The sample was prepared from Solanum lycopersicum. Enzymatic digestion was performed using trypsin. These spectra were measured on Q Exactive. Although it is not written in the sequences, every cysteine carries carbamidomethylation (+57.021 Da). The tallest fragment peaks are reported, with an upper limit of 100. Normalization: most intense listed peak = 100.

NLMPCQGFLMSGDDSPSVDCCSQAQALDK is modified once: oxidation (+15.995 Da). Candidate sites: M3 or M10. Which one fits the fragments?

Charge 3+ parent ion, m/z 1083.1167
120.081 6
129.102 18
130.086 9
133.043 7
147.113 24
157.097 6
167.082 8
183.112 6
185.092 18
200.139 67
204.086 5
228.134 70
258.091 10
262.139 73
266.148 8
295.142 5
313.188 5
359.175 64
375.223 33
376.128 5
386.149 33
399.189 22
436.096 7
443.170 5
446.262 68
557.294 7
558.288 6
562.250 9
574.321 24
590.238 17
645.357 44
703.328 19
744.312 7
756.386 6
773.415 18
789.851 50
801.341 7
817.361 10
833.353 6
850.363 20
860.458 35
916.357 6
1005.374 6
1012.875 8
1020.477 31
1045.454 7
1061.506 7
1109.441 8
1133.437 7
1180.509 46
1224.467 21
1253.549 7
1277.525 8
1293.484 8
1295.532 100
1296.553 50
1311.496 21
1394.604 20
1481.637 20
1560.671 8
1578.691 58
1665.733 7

The site that agrees with b3 at 359.175, b6 at 744.312 and b7 at 801.341 is M10 and not M3. The modification is placed on M10, which gives NLMPCQGFLM[+15.9949]SGDDSPSVDCCSQAQALDK.

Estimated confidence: 99%
Annotated peaks: {"120.081": "imm. F", "129.102": "y1-18", "130.086": "y1-17", "133.043": "imm. C(cam)", "147.113": "y1", "157.097": "int. SP-28", "167.082": "int. SP-18", "185.092": "int. SP", "200.139": "a2", "228.134": "b2", "258.091": "int. PC", "262.139": "y2", "313.188": "int. QAL", "359.175": "b3", "375.223": "y3", "376.128": "int. CSQ", "386.149": "int. PCQ", "399.189": "int. PSVD", "436.096": "int. DCC", "443.170": "int. PCQG", "446.262": "y4", "557.294": "y5-17", "574.321": "y5", "590.238": "int. PCQGF", "645.357": "y6", "703.328": "int. PCQGFL", "744.312": "b6", "756.386": "y7-17", "773.415": "y7", "789.851": "y14^2+", "801.341": "b7", "860.458": "y8", "1020.477": "y9", "1180.509": "y10", "1295.532": "y11", "1394.604": "y12", "1481.637": "y13", "1560.671": "y14-18", "1578.691": "y14", "1665.733": "y15"}